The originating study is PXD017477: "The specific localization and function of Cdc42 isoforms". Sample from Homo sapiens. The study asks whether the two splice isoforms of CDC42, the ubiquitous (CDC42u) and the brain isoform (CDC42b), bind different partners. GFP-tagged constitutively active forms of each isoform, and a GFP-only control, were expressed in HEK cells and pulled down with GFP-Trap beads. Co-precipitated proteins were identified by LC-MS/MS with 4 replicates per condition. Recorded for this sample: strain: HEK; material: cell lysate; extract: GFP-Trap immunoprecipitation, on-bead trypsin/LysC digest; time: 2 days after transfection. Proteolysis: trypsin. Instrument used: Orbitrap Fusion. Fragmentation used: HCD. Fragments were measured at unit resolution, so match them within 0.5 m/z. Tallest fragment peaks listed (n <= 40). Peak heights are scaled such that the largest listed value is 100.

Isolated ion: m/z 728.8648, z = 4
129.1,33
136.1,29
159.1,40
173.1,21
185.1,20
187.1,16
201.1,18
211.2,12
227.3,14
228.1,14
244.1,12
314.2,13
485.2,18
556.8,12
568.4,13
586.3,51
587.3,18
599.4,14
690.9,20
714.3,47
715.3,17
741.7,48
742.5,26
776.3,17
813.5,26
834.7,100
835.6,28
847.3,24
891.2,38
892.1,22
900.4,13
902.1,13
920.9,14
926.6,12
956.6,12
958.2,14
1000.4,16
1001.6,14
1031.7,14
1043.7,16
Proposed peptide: TQQLQDISSMLWTNMAISSVAEFRR [strong]
Elemental formula: C125H202N36O40S2
Protein match: Midasin (MDN1, Q9NU22)
Protein positions: 3105-3129
Protein's organism: Homo sapiens
Neutral mass: 2911.430 Da
Ion assignments: 159.1 [immonium W] | 314.2 [y2-NH3] | 556.8 [y14³⁺] | 568.4 [y10²⁺] | 599.4 [b5] | 690.9 [y12²⁺] | 714.3 [b6] | 715.3 [b6+i] | 741.7 [y13²⁺] | 834.7 [y14²⁺] | 891.2 [y15²⁺] | 956.6 [y16²⁺] | 1000.4 [y17²⁺] | 1043.7 [y18²⁺]